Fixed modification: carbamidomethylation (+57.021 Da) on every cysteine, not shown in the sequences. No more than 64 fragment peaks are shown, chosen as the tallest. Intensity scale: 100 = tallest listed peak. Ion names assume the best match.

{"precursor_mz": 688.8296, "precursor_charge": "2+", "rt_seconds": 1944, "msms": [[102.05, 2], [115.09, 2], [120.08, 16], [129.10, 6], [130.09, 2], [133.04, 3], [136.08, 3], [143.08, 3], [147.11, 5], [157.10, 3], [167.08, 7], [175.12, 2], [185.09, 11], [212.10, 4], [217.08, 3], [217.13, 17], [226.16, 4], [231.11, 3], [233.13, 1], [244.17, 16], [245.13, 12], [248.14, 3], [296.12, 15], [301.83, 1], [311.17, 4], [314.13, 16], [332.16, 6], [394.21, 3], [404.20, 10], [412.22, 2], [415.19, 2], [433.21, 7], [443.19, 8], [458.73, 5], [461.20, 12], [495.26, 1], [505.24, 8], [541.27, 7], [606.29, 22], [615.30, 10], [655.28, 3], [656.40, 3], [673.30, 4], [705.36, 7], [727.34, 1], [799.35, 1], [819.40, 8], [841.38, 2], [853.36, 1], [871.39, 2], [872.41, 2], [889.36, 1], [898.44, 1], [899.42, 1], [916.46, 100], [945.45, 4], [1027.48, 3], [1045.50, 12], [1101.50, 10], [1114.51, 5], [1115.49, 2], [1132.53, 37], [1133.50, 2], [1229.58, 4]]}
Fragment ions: 147.11 (y(1)), 244.17 (y(2)), 404.20 (y(3)), 505.24 (y(4)), 606.29 (y(5)), 705.36 (y(6)), 819.40 (y(7)), 916.46 (y(8)), 458.73 (y(8)^2), 1045.50 (y(9)), 1132.53 (y(10)), 1229.58 (y(11)), 615.30 (y(11)^2), 245.13 (b(2)), 332.16 (b(3)), 461.20 (b(4)), 872.41 (b(8)), 1133.50 (b(10)), 129.10 (y(1)-18), 130.09 (y(1)-17), 226.16 (y(2)-18), 898.44 (y(8)-18), 899.42 (y(8)-17), 1114.51 (y(10)-18), 443.19 (b(4)-18), 1115.49 (b(10)-18), 217.13 (a(2)), 433.21 (a(4)), 157.10 (PS-28 internal), 167.08 (PS-18 internal), 185.09 (PS internal), 212.10 (PN internal), 217.08 (SE internal), 296.12 (PSE-18 internal), 311.17 (PNV internal), 314.13 (PSE internal), 412.22 (PNVT internal), 673.30 (PNVTTC internal), 102.05 (imm E), 120.08 (imm F), 133.04 (imm C(cam))
Candidates:
#1 FPSEPNVTTCPK (0.99)
Elemental formula: C60H93N15O20S | Mass error: +0.3 ppm | Share of listed intensity explained: 87% | Cleavages seen: 11 of 11 | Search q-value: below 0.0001 | Taxon: Sordaria macrospora | Observed mass: 1375.645 Da | Peptide ends: one end was not made by the enzyme | Residues whose order the peaks leave open: none

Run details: The sample analysed here came from Sordaria macrospora. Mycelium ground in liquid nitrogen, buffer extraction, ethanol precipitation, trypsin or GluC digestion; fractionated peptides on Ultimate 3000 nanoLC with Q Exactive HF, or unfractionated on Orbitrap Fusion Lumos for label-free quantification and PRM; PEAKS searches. The protein sample was treated with trypsin for digestion.